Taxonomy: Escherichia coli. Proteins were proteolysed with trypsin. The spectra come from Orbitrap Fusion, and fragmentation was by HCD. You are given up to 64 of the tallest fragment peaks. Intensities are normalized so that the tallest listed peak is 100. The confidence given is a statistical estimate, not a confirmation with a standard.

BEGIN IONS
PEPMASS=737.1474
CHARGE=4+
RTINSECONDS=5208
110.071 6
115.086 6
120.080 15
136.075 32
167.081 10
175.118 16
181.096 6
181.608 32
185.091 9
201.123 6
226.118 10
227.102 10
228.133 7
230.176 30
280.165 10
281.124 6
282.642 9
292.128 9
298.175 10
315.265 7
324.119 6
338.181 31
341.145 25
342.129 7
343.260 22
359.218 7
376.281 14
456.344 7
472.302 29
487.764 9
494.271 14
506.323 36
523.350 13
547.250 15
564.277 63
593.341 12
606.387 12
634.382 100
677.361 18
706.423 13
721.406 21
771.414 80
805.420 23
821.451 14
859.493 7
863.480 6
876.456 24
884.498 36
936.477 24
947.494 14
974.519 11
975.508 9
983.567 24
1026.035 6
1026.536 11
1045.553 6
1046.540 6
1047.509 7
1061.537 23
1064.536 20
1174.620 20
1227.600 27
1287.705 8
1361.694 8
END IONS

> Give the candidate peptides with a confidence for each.
[TMT6plex]-LYQPQDATTNPSLILNAAQIPEYR
How sure: 0.99

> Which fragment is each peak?
634.382 [b3+] | 564.277 [y4+] | 506.323 [b2+] | 136.075 [imm. Y] | 338.181 [y2+] | 341.145 [PQD internal] | 876.456 [y7+] | 1061.537 [y9+] | 805.420 [y6+] | 1174.620 [y10+] | 677.361 [y5+] | 175.118 [y1+] | 547.250 [y4-NH3+] | 947.494 [y8+] | 606.387 [a3+] | 974.519 [b6+] | 298.175 [PSL internal] | 280.165 [PSL-H2O internal] | 226.118 [QP internal] | 227.102 [PE internal] | 167.081 [PS-H2O internal] | 185.091 [PS internal] | 292.128 [YQ internal] | 282.642 [y4++] | 1287.705 [y11+] | 1361.694 [b10+] | 228.133 [LN internal] | 859.493 [b5+] | 201.123 [SL internal] | 1045.553 [b7+]

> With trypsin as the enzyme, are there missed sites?
No missed sites.

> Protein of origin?
Transaldolase B (talB, P0A871), residues 26 to 49.

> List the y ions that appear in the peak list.
y1, y2, y4, y5, y6, y7, y8, y9, y10 and y11.